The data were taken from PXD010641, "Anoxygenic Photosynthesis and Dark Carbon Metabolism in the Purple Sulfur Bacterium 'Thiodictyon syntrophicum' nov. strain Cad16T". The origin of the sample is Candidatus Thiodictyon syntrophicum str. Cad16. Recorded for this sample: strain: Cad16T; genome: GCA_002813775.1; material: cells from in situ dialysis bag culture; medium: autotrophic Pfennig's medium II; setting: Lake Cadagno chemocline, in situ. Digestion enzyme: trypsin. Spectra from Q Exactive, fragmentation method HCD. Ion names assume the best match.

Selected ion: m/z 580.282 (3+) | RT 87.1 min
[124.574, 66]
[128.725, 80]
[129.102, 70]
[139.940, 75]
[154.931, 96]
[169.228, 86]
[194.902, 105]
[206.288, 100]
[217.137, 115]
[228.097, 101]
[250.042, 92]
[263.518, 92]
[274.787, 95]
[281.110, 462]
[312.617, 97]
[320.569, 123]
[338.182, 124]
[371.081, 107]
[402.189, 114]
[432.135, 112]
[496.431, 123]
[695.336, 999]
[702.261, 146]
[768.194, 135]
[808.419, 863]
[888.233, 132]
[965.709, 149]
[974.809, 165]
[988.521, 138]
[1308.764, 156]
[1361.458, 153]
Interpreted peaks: 338.182 -> y2, 695.336 -> y5, 808.419 -> y6
Putative peptide: MADQISDAVLDEIYR
Probability: 60%
Observed mass: 1737.824 Da